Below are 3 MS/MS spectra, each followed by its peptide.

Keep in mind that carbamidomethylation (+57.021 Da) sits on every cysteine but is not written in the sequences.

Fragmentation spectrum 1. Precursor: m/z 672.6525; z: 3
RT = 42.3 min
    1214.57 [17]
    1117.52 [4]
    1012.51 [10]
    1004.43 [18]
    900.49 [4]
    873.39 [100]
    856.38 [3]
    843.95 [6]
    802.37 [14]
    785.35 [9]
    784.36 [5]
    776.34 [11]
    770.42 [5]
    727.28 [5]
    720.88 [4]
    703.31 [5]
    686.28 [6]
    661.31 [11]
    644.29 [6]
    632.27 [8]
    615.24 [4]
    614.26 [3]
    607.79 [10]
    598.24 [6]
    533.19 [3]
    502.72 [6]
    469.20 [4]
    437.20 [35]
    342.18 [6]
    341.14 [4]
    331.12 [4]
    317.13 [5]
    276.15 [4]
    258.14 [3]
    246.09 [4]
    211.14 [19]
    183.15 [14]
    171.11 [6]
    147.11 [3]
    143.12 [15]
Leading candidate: GISENMAVPLMPDQQEEK
Confidence: confident
Could also be: none
Elemental formula: C84H138N22O31S2 | Bonds covered: 12 of 17 | Stretches of unproven order: G1-I2, E4-M6, Q14-E16
Peak annotations: 147.11 y1 | 276.15 y2 | 661.31 y5 | 776.34 y6 | 873.39 y7 | 437.20 y7++ | 1004.43 y8 | 502.72 y8++ | 1117.52 y9 | 1214.57 y10 | 607.79 y10++ | 171.11 b2 | 258.14 b3 | 632.27 b6 | 703.31 b7 | 802.37 b8 | 1012.51 b10 | 644.29 y5-NH3 | 614.26 b6-H2O | 615.24 b6-NH3 | 686.28 b7-NH3 | 784.36 b8-H2O | 785.35 b8-NH3 | 143.12 a2 | 183.15 int PL-CO | 211.14 int PL | 246.09 int NM | 317.13 int NMA | 331.12 int SEN | 341.14 int PDQ | 342.18 int PLM | 469.20 int PDQQ | 598.24 int PDQQE | 727.28 int PDQQEE

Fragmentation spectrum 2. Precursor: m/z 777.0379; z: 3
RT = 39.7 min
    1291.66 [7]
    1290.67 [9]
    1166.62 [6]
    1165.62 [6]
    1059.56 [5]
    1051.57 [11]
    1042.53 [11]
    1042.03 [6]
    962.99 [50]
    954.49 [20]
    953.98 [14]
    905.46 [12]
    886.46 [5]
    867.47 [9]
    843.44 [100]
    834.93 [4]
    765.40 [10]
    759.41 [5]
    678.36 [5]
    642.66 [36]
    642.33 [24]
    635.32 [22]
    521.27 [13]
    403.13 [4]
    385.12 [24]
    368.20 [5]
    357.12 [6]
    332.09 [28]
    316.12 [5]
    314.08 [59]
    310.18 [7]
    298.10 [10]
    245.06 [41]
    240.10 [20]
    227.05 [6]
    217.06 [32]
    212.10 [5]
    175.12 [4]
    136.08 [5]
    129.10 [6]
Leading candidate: [Acetyl]-ESAPGCGVWQRPVIDNPNYK
Confidence: probable
Could also be: none
Elemental formula: C102H153N29O32S | Bonds covered: 6 of 19 | Stretches of unproven order: E1-C6, G7-V8, W9-R11, P12-D15, P17-N18, Y19-K20
Peak annotations: 310.18 y2 | 521.27 y4 | 635.32 y5 | 1059.56 y9 | 765.40 y12++ | 843.44 y14++ | 129.10 y1-H2O | 1042.53 y9-NH3 | 834.93 y14-NH3++ | 136.08 imm(Y)

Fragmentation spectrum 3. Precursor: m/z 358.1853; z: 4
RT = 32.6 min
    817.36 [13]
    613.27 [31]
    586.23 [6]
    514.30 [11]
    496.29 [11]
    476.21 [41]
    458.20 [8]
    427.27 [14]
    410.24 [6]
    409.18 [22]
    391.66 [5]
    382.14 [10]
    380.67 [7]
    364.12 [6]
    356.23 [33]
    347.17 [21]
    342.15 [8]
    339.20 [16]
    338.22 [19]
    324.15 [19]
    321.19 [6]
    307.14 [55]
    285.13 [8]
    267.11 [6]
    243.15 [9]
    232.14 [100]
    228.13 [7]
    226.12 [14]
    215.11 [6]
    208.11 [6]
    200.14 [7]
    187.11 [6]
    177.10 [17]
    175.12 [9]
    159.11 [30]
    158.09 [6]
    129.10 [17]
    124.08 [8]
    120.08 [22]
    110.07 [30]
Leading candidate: KNIASVGFHEDGR
Confidence: confident
Could also be: none
Elemental formula: C61H96N20O20 | Bonds covered: 11 of 12 | Stretches of unproven order: K1-N2
Peak annotations: 175.12 y1 | 232.14 y2 | 347.17 y3 | 476.21 y4 | 613.27 y5 | 307.14 y5++ | 380.67 y6++ | 817.36 y7 | 409.18 y7++ | 243.15 b2 | 356.23 b3 | 427.27 b4 | 514.30 b5 | 158.09 y1-NH3 | 215.11 y2-NH3 | 458.20 y4-H2O | 226.12 b2-NH3 | 338.22 b3-H2O | 339.20 b3-NH3 | 410.24 b4-NH3 | 496.29 b5-H2O | 159.11 int SV-CO | 187.11 int SV | 200.14 int NI-CO | 228.13 int NI | 267.11 int HE | 285.13 int FH | 342.15 int GFH | 364.12 int HED-H2O | 382.14 int HED | 110.07 imm(H) | 120.08 imm(F)

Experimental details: Sample from Homo sapiens. Peptides were fragmented with HCD.